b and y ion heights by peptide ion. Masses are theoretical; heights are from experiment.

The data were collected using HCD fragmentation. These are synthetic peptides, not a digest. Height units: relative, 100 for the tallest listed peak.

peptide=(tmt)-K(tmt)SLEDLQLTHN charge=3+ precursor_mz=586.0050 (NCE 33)
[133.0608 4] y1
[270.1197 41] y2
[294.2177 2] b1^2
[337.7337 2] b2^2
[371.1674 11] y3
[394.2757 4] b3^2
[458.7970 7] b4^2
[484.2514 2] y4
[516.3105 54] b5^2
[572.8525 30] b6^2
[636.8818 100] b7^2
[693.4238 44] b8^2
[725.3940 2] y6
[743.9477 26] b9^2
[1144.6978 2] b6

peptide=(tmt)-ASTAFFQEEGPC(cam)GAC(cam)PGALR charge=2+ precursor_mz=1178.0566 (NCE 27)
[513.3143 50] y5
[560.3242 50] b4
[707.3926 100] b5
[1115.5084 100] y11
[1240.6047 50] b9

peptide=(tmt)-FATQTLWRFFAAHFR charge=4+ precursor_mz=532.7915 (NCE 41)
[175.1190 51] y1
[230.1268 34] y3^2
[322.1874 37] y2
[377.2386 89] b1
[448.2757 100] b2
[459.2463 48] y3
[526.2828 10] y8^2
[530.2834 29] y4
[549.3234 60] b3
[601.3205 29] y5
[617.3507 19] b8^2
[619.3225 77] y9^2
[675.8646 47] y10^2
[677.3820 38] b4
[690.8849 6] b9^2
[726.3884 49] y11^2
[748.3889 21] y6
[764.4191 15] b10^2
[778.4297 12] b5
[790.4177 10] y12^2
[799.9377 9] b11^2
[895.4573 20] y7

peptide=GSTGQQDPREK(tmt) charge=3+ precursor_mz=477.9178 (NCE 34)
[145.0608 1] b2
[379.7397 100] y4^2
[501.2825 6] y6^2
[565.3118 6] y7^2
[593.8225 23] y8^2
[644.3464 9] y9^2

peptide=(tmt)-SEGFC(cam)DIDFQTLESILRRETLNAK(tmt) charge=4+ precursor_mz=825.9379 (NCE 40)
[317.2022 13] b1
[376.2757 40] y1
[446.2448 23] b2
[447.3128 20] y2
[503.2663 44] b3
[510.6490 11] y11^3
[530.8193 4] y7^2
[561.3558 16] y3
[591.3579 3] y13^3
[625.0405 3] y14^3
[650.3347 47] b4
[667.7266 3] y15^3
[674.4398 14] y4
[716.7495 24] y16^3
[721.9539 3] y10^2
[765.4699 9] y11^2
[775.4875 14] y5
[792.7864 12] y18^3
[810.3654 16] b5
[829.9912 10] y12^2
[884.4724 3] y20^3
[886.5332 13] y13^2
[904.5301 10] y6
[925.3923 100] b6
[937.0571 12] y14^2
[952.5023 7] y22^3
[995.5165 5] y23^3
[1001.0864 7] y15^2
[1038.4763 14] b7
[1060.6312 3] y7
[1074.6206 10] y16^2
[1132.1340 7] y17^2
[1153.5033 65] b8
[1300.5718 8] b9

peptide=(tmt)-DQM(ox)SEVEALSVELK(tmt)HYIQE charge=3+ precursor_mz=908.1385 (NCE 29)
[276.1190 32] y2
[345.1971 21] b1
[473.2557 16] b2
[580.3373 21] y7^2
[644.8586 16] y8^2
[689.3253 63] y5
[836.3657 47] b5
[935.4341 26] b6
[1017.5451 100] b14^2
[1046.5833 42] y6
[1086.0746 32] b15^2
[1159.6672 26] y7
[1248.5979 26] b9
[1288.7098 26] y8
[1474.8103 32] y10

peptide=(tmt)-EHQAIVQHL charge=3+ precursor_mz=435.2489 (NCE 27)
[132.1019 10] y1
[248.6395 12] b2^2
[269.1608 43] y2
[305.1896 3] y5^2
[312.6688 99] b3^2
[348.1873 88] b4^2
[359.2128 17] b1
[397.2194 12] y3
[404.7374 39] y7^2
[454.2636 21] b6^2
[496.2717 100] b2
[518.2928 20] b7^2
[586.8223 3] b8^2
[609.3719 24] y5
[624.3303 5] b3
[680.4090 25] y6
[695.3674 8] b4
[808.4515 6] b5
[907.5199 5] b6
[1035.5785 2] b7

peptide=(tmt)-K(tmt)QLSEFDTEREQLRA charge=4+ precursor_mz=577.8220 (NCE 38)
[246.1561 5] y2
[294.2177 15] b1^2
[358.2470 20] b2^2
[359.2401 8] y3
[386.7249 15] y6^2
[414.7890 15] b3^2
[458.3050 18] b4^2
[487.2987 12] y4
[501.7700 100] y8^2
[522.8263 48] b5^2
[559.2834 2] y9^2
[564.9822 8] b10^3
[587.4281 2] b1
[596.3605 15] b6^2
[607.9964 5] b11^3
[616.3413 15] y5
[632.8177 8] y10^2
[650.6826 15] b12^3
[653.8740 92] b7^2
[688.3773 8] b13^3
[697.3389 2] y11^2
[704.3978 8] b8^2
[740.8550 8] y12^2
[768.9191 2] b9^2
[797.3970 2] y13^2
[861.4263 5] y14^2

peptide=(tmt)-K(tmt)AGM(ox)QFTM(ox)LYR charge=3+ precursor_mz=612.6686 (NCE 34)
[175.1190 100] y1
[294.2177 31] b1^2
[329.7362 23] b2^2
[338.1823 16] y2
[358.2470 30] b3^2
[431.7647 20] b4^2
[451.2664 13] y3
[495.7940 24] b5^2
[569.3282 41] b6^2
[619.8520 34] b7^2
[693.3697 33] b8^2
[699.3494 9] y5
[749.9117 17] b9^2
[831.4434 9] b10^2
[846.4178 8] y6

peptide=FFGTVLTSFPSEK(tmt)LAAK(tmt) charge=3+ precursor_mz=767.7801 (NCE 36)
[295.1441 5] b2
[352.1656 2] b3
[376.2757 16] y1
[447.3128 3] y2
[453.2133 2] b4
[494.8496 3] y5^2
[518.3500 3] y3
[602.8869 1] y7^2
[651.4133 27] y8^2
[724.9475 9] y9^2
[768.4635 100] y10^2
[818.9874 16] y11^2
[875.5294 18] y12^2
[925.0636 4] y13^2
[1004.0981 4] y15^2
[1204.7666 1] y7
[1301.8193 5] y8

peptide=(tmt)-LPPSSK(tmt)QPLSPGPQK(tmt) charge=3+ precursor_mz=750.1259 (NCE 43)
[301.1972 12] y3^2
[329.7079 3] y4^2
[343.2543 100] b1
[376.2757 44] y1
[378.2343 10] y5^2
[421.7503 1] y6^2
[440.3070 6] b2
[504.3343 8] y2
[534.8445 5] b6^2
[598.8738 11] b7^2
[601.3871 35] y3
[624.3918 2] b4
[647.4002 2] b8^2
[658.4086 31] y4
[703.9422 2] b9^2
[711.4238 2] b5
[747.4583 1] b10^2
[755.4613 68] y5
[769.4769 1] y10^2
[812.9930 1] y11^2
[824.4954 3] b12^2
[842.4933 18] y6
[856.5090 2] y12^2
[905.0353 5] y13^2
[953.5618 8] y14^2
[955.5774 2] y7
[1052.6301 13] y8